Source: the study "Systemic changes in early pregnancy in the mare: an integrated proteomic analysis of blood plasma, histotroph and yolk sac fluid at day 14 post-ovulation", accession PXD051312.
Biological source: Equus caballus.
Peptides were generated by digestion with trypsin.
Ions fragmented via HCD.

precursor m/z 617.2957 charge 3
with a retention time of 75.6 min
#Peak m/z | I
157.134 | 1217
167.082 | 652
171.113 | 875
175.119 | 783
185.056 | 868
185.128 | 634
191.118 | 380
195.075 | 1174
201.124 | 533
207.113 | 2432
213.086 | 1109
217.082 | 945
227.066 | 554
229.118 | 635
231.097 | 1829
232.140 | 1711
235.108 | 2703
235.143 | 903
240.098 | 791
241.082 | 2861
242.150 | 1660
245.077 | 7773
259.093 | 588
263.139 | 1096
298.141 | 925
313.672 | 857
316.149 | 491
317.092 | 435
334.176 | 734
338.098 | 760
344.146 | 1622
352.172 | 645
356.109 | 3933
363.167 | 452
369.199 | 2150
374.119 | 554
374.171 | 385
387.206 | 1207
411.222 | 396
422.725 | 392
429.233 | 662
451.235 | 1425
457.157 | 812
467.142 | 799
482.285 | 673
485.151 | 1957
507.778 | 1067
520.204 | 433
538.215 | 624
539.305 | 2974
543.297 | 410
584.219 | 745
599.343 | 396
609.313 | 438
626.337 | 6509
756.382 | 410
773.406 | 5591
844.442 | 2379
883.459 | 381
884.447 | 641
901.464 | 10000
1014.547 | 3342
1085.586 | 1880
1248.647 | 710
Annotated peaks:
ion	m/z
y1 +R	175.119
y2 +G	232.140
y3 +H	369.199
y4 +L	482.285
y5 +G	539.305
y6 +S	626.337
y6++	313.672
y7 +F	773.406
y7++	387.206
y8 +A	844.442
y8++	422.725
y9 +G	901.464
y9++	451.235
y10 +L	1014.547
y10++	507.778
y11 +A	1085.586
y11++	543.297
y12 +Y	1248.647
b2 +EE	259.093
b3 +D	374.119
y3-NH3	352.172
y6-NH3	609.313
y7-NH3	756.382
y9-H2O	883.459
b2-H2O	241.082
b3-H2O	356.109
b4-H2O	485.151
b5-H2O	584.219
a2	231.097
internal-AL-CO	157.134
internal-LG	171.113
internal-AL	185.128
internal-EV-CO	201.124
internal-YA-CO	207.113
internal-ED-CO	217.082
internal-ED-H2O	227.066
internal-EV	229.118
internal-YA	235.108
internal-VY-CO	235.143
internal-ALG	242.150
internal-ED	245.077
internal-VY	263.139
internal-VYA	334.176
internal-DEV	344.146
internal-GAFS	363.167
Proposed peptide: EEDEVYALGAFSGLHGR
Est. probability: 0.99
Modified residues: none
Molecular formula: C81H120N22O28
Mass error: +0.6 ppm
Share of listed intensity explained: 87%
Bond coverage: 14 of 16
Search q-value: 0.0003
Source protein: Vanin 2 (VNN1, A0A5F5Q314)
Location: 377-393
Observed mass: 1848.865 Da
Stretches of unproven order: E4-V5